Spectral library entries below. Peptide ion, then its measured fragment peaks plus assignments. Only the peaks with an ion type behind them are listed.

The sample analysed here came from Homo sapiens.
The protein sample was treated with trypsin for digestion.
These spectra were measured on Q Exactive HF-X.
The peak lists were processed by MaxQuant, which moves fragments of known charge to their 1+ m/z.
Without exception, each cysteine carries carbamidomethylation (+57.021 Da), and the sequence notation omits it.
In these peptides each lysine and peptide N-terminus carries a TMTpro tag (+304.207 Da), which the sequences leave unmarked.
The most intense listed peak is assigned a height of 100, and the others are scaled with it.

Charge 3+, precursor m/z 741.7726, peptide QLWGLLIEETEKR
159.09	13	W immonium
175.12	33	y1
305.21	41	tag ion
357.19	10	internal-LWG
405.28	10	a1
433.27	60	b1
518.36	10	a2
546.36	34	b2
607.42	36	y2
704.44	8	a3
732.44	15	b3
789.46	54	b4
837.51	23	y4
874.55	7	a5
902.54	38	b5
966.55	23	y5
1015.63	26	b6
1078.57	7	y6-NH3
1095.60	33	y6
1208.68	30	y7
1321.77	24	y8
1434.85	8	y9
1491.87	47	y10
1660.91	22	y11-NH3
1677.95	46	y11
1791.04	16	y12
2223.30	100	prec
Match probability: 99%

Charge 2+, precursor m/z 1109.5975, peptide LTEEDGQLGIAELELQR
112.09	7	R-NH3 immonium
175.12	38	y1
242.15	4	internal-GIA
286.15	3	y2-NH3
305.21	28	tag ion
314.17	4	internal-IAE
390.30	12	a1
416.26	21	y3
418.30	41	b1
519.35	8	b2
545.31	5	y4
648.39	13	b3
658.39	25	y5
749.44	4	a4
777.43	6	b4
787.43	5	y6
858.47	13	y7
892.46	26	b5
1028.57	16	y9
1077.54	19	b7
1101.09	9	prec-NH3++
1247.64	12	b9
1326.74	100	y12
1800.90	18	y16
2218.19	86	prec
Match probability: 99%

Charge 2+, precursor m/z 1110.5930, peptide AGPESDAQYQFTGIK
120.08	3	F immonium
136.08	7	Y immonium
200.10	3	internal-AQ
227.10	4	internal-PE
284.12	3	internal-GPE
292.13	6	internal-QY
305.21	32	tag ion
348.26	24	a1
376.25	75	b1
429.16	6	internal-PESD
433.27	33	b2
451.32	100	y1
500.20	2	internal-PESDA
564.41	18	y2
621.43	64	y3
628.26	4	internal-PESDAQ
631.37	8	a4
659.37	33	b4
704.46	3	y4-H2O
718.41	4	a5
722.47	50	y4
746.40	11	b5
843.42	5	b6-H2O
851.53	2	y5-H2O
861.43	74	b6
869.54	40	y5
904.47	5	a7
932.46	38	b7
979.59	2	y6-H2O
980.58	11	y6-NH3
997.60	20	y6
1032.53	11	a8
1042.52	2	b8-H2O
1060.52	61	b8
1142.65	2	y7-H2O
1160.66	27	y7
1195.60	11	a9
1223.59	35	b9
1271.70	4	y8-NH3
1288.72	8	y8
1323.65	5	a10
1333.63	3	b10-H2O
1351.65	28	b10
1359.76	14	y9
1470.72	4	a11
1498.71	13	b11
1561.82	6	y11
1581.75	3	b12-H2O
1599.76	11	b12
1639.77	4	b13-NH3
1656.78	8	b13
1741.87	3	a14
1769.87	8	b14
1844.94	7	y14
Match probability: 99%